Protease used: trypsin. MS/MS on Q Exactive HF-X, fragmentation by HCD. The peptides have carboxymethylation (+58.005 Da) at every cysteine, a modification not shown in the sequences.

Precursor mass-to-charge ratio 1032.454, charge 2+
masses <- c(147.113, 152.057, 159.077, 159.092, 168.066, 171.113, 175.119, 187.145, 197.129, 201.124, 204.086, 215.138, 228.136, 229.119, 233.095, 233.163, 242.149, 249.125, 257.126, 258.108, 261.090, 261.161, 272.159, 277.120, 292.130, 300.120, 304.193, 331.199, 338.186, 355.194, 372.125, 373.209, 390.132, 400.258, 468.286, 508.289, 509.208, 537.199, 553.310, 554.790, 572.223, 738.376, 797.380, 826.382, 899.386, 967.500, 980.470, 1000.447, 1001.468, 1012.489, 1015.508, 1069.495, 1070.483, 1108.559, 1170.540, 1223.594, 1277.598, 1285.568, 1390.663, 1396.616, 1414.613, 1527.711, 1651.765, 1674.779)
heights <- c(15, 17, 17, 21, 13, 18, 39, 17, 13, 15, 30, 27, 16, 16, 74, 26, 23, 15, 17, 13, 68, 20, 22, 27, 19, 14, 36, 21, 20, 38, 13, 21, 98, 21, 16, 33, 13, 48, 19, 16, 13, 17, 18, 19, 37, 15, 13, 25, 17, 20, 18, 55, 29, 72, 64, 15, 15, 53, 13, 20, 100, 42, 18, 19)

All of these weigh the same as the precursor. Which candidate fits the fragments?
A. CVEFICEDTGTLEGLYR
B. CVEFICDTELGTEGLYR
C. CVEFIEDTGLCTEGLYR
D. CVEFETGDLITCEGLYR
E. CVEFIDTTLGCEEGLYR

C

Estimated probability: 99%
Interpreted peaks:
- TG internal, 159.077
- GL internal, 171.113
- y1, 175.119
- VE-28 internal, 201.124
- VE internal, 229.119
- a2, 233.095
- FI-28 internal, 233.163
- EF-28 internal, 249.125
- b2, 261.090
- FI internal, 261.161
- TGL internal, 272.159
- EF internal, 277.120
- y2, 338.186
- b3-18, 372.125
- b3, 390.132
- y4, 508.289
- a4, 509.208
- b4, 537.199
- y6, 738.376
- y7, 899.386
- y8, 1012.489
- y9, 1069.495
- y10, 1170.540
- y11, 1285.568
- y12-18, 1396.616
- y12, 1414.613
- y13, 1527.711
- y14, 1674.779